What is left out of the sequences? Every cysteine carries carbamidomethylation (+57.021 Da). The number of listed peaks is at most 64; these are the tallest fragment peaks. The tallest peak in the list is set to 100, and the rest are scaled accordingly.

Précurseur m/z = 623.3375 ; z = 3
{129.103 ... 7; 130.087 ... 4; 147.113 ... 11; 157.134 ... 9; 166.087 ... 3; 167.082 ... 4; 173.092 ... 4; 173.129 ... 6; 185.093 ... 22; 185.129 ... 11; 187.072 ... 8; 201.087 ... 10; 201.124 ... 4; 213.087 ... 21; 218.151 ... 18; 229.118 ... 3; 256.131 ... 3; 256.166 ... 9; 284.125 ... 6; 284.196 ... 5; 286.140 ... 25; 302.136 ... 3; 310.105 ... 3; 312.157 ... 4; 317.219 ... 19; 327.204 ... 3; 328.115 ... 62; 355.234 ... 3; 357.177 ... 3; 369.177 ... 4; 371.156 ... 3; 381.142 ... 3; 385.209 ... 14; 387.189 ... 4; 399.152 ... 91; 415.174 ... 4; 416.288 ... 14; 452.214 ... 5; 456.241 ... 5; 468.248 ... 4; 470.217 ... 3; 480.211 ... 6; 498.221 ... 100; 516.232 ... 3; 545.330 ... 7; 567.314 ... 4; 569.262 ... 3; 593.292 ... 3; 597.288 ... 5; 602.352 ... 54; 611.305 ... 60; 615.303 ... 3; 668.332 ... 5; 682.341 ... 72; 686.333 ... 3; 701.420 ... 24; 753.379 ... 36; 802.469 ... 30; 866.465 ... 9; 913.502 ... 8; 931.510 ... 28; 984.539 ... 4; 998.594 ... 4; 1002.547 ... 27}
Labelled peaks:
mz,ion
147.11,y1 +K
218.15,y2 +A
317.22,y3 +V
416.29,y4 +V
545.33,y5 +E
602.35,y6 +G
701.42,y7 +V
802.47,y8 +T
931.51,y9 +E
1002.55,y10 +A
213.09,b2 +[Delta:H(2)C(2)]-DA
328.12,b3 +D
399.15,b4 +A
498.22,b5 +V
611.31,b6 +L
682.34,b7 +A
753.38,b8 +A
866.47,b9 +L
129.10,y1-H2O
130.09,y1-NH3
201.12,y2-NH3
913.50,y9-H2O
984.54,y10-H2O
310.11,b3-H2O
381.14,b4-H2O
480.21,b5-H2O
593.29,b6-H2O
185.09,a2
371.16,a4
157.13,LA-CO internal
173.09,AE-CO internal
185.13,LA internal
187.07,AD internal
201.09,AE internal
229.12,EV internal
256.17,LAA internal
284.13,AET-H2O internal
284.20,AVL internal
286.14,DAV internal
302.14,AET internal
327.20,AALA internal
355.23,AVLA internal
357.18,ADAV internal
385.21,ALAE internal
387.19,ETVG internal
Proposed peptides:
- [Delta:H(2)C(2)]-DADAVLAALAETVGEVVAK 90%
Modified residues: an acetaldehyde adduct on the N-terminus
Calculated mass: 1866.9939 Da
Error: -1.7 ppm
Matched intensity: 92%
Backbone bonds with an ion: 17 of 18
Source protein: DNA-binding protein HU (hup1, A0ABY3Z685)
Location: 20-38
Measured neutral mass: 1866.991 Da
Stretches of unproven order: D1-A2

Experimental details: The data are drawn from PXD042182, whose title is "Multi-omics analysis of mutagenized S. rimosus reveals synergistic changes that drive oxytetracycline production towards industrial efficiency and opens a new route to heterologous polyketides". This one is from Streptomyces rimosus subsp. rimosus. Conditions of this sample: material: cells. The proteins were cleaved with trypsin. Spectra were acquired on Q Exactive HF. The peak lists were processed by MaxQuant, which moves fragments of known charge to their 1+ m/z.